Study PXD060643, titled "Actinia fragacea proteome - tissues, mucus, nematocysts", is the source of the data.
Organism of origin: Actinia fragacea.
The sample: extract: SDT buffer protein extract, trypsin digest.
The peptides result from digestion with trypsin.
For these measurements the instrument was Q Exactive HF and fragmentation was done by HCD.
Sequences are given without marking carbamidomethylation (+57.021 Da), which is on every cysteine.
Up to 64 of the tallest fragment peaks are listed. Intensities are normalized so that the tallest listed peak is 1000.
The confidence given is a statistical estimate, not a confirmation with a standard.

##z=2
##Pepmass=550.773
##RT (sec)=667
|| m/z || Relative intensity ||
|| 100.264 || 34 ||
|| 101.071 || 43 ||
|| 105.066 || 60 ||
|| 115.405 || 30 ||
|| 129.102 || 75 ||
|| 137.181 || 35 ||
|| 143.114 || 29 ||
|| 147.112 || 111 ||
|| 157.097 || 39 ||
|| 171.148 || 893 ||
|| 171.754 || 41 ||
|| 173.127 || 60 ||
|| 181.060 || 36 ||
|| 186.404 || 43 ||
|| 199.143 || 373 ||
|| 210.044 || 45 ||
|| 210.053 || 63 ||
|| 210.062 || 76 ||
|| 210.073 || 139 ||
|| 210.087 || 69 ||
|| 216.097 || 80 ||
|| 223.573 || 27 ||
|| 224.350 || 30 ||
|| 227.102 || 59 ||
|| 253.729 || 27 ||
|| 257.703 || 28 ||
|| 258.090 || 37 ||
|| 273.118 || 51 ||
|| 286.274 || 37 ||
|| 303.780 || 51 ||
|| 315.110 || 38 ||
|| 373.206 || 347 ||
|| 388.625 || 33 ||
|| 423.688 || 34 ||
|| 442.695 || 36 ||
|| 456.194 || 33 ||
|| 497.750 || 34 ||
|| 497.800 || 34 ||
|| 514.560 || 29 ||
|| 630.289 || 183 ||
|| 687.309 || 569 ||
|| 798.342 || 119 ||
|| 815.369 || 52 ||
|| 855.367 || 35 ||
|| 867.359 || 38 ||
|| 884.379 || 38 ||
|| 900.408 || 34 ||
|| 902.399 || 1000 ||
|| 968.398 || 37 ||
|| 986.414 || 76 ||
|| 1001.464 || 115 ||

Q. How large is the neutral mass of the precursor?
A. Take the m/z, subtract 1.00728, multiply what remains by 2, and you get 1099.531 Da.

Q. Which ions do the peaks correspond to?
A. 147.112 y1 | 373.206 y3 | 630.289 y5 | 687.309 y6 | 815.369 y7 | 902.399 y8 | 1001.464 y9 | 199.143 b2 | 129.102 y1-H2O | 798.342 y7-NH3 | 442.695 y8-H2O^2 | 171.148 a2 | 216.097 internal SQ | 227.102 internal PE | 258.090 internal PC | 273.118 internal SQG | 315.110 internal GPC | 101.071 Q immonium

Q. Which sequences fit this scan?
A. VVSQGPCPEK
Confidence in the match: 99%
Alternatives: nothing close

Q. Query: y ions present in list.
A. y1, y3, y5, y6, y7, y8 and y9.